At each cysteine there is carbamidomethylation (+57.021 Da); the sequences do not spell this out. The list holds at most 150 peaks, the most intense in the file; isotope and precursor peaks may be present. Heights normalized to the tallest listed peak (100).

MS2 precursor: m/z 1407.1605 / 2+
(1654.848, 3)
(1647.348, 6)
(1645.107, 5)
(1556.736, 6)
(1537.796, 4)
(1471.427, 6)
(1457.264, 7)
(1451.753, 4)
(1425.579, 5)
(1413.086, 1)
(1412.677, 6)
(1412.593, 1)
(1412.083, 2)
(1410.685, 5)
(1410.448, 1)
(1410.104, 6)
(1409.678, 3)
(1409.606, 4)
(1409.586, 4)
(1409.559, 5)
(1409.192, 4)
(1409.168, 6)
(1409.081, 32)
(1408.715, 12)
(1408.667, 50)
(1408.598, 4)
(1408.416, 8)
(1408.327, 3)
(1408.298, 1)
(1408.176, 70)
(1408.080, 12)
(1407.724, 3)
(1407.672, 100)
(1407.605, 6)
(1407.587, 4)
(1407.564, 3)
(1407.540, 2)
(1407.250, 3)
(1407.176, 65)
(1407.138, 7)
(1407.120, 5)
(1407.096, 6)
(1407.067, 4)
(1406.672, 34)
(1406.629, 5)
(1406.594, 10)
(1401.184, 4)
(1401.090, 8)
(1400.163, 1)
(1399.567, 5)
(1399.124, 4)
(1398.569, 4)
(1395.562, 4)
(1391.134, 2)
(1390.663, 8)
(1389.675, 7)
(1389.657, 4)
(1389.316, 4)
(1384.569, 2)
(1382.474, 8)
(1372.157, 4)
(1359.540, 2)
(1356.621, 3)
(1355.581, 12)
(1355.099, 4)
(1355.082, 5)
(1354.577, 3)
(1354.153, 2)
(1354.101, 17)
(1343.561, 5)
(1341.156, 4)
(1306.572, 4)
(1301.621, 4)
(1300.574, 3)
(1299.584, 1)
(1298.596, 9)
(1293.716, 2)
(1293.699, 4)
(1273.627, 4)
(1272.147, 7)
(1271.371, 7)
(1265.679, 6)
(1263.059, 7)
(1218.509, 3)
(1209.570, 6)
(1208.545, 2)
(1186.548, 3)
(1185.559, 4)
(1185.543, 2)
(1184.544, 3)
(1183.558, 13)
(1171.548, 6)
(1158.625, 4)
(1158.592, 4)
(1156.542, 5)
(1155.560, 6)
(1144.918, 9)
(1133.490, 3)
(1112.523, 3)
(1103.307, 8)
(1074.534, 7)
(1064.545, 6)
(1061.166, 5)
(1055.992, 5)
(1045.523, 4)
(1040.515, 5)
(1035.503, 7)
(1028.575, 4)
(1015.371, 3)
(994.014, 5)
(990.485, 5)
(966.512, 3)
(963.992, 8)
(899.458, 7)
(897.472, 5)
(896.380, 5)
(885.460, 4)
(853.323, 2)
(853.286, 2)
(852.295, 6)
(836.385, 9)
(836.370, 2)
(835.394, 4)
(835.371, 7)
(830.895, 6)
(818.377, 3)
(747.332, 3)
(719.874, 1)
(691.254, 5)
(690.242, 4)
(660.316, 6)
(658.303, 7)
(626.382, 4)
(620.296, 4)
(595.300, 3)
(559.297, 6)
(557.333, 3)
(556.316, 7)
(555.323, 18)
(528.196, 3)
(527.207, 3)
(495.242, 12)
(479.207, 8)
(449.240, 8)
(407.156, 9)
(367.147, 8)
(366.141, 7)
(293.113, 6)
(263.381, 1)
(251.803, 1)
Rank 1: LDDYLNTPLLDEIDPDSAEEPPVSR
Estimated confidence: strong, 90%
Modified residues: none
Elemental formula: C122H189N29O47
Theoretical neutral mass: 2812.3291 Da
Precursor error: -8.0 ppm
Intensity explained: 12%
Source protein: Chloride intracellular channel protein 2 (CLIC2, O15247)
Residues: 146-170
Protein's organism: Homo sapiens
Residues whose order the peaks leave open: L1-L5, P8-L9, E12-I13, P15-E20, P21-R25
Explained peaks:
* 555.323 = y(5)
* 620.296 = b(5)
* 835.394 = b(7)
* 1040.515 = y(19)(2+)
* 1045.523 = b(9)
* 1158.592 = b(10)
* 1183.558 = y(11)
* 1273.627 = b(11)
* 1298.596 = y(12)
* 1407.176 = precursor(2+)

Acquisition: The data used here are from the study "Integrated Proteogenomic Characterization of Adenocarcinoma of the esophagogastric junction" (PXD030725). The sample material stems from Homo sapiens. Experimental condition: material: esophagogastric junction tissue. Protease used: trypsin. Recorded on autoflex.